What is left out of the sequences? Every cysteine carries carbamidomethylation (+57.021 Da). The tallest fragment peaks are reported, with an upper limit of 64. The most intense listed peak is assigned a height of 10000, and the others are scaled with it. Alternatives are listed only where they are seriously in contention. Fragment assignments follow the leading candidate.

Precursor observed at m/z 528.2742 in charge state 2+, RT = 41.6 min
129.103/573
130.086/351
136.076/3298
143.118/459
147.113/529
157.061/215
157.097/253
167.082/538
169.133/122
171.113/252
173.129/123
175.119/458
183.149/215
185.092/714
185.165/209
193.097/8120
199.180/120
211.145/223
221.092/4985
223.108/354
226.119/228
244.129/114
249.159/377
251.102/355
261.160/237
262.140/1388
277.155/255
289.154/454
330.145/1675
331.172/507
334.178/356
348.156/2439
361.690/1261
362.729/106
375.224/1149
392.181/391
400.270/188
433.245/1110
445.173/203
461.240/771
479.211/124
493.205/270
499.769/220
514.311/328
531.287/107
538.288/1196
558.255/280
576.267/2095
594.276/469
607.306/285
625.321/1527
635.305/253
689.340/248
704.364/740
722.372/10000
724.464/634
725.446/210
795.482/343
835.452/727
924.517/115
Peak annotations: y1-18 129.103, y1-17 130.086, imm. Y 136.076, y1 147.113, internal PS-28 157.097, internal PS-18 167.082, internal IP-28 183.149, internal PS 185.092, a2 193.097, internal IP 211.145, b2 221.092, internal SY-28 223.108, y2-18 244.129, internal YI-28 249.159, internal SY 251.102, y2 262.140, internal YI 277.155, internal PSY-18 330.145, b3 334.178, internal PSY 348.156, y6(2+) 361.690, y3 375.224, internal YLD 392.181, internal YIPS 461.240, internal SYLD 479.211, y4 538.288, internal PSYLD 576.267, y5-18 607.306, y5 625.321, y6-18 704.364, y6 722.372, y7 835.452
Likeliest peptide: GYIPSYLDK (confident)
PTMs: none
Chemical formula: C50H74N10O15
Mass error: +0.3 ppm
Bond coverage: 7 of 8

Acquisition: The material is from Homo sapiens. Note that fragmentation was by HCD.